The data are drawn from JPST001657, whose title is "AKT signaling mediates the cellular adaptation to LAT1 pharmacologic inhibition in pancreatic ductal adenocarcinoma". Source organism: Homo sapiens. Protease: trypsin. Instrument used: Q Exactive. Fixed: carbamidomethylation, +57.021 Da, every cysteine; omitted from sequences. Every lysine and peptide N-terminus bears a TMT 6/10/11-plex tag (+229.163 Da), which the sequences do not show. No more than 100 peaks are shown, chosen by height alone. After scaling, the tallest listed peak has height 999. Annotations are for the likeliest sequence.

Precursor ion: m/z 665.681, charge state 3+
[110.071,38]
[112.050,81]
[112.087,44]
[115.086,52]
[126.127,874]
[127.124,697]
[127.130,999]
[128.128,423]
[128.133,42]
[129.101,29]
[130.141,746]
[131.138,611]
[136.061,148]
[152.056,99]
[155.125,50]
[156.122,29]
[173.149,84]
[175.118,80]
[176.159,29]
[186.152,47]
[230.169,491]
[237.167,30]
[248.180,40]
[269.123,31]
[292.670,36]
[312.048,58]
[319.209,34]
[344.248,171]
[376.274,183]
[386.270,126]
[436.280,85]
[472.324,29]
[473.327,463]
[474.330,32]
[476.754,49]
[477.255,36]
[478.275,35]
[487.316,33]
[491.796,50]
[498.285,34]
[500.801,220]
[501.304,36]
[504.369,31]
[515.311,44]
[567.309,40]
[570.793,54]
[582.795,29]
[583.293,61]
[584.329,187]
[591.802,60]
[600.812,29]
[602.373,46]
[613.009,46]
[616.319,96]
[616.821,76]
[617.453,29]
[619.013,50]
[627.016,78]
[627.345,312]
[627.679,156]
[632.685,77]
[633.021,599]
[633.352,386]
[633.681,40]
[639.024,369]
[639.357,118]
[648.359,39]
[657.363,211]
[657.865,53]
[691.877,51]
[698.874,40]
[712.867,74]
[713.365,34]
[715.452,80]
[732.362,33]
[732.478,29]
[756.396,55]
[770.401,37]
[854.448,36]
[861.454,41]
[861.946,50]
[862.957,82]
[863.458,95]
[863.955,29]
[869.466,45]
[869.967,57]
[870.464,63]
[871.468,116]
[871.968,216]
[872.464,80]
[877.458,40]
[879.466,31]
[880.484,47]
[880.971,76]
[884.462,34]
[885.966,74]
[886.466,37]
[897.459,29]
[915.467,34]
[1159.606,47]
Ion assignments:
ion	m/z
y1+	376.274
y2+	473.327
y2++	237.167
y3+	602.373
y4+	715.452
y5++	436.280
y6++	500.801
y9++	657.363
b1+	386.270
b2+	515.311
y6-H2O++	491.796
y10-H3PO4++	691.877
y11-H3PO4++	756.396
b2-NH3+	498.285
b3-H3PO4+	584.329
b3-H3PO4++	292.670
b6-H3PO4+	897.459
b8-H3PO4++	591.802
b10-H3PO4++	712.867
a2+	487.316
precursor-H3PO4+++	633.021
imm(R-NH3)	112.087
cleaved tag	230.169
reporter	126.127
reporter	127.124
reporter	127.130
reporter	128.128
reporter	128.133
reporter	130.141
reporter	131.138
y2+ isotope	474.330
y6++ isotope	501.304
precursor-H3PO4+++ isotope	633.352
precursor-H3PO4+++ 2nd isotope	633.681
y9++ isotope	657.865
b10-H3PO4++ isotope	713.365
Best match: RES(ph)PSEERLEPK (99%)
Modified residues: phosphorylation on S3; Formula: C76[13C]8H142N21[15N]2O30P; Monoisotopic mass: 1994.0240 Da; Observed mass: 1994.021 Da; Order taken from the database: P4-E6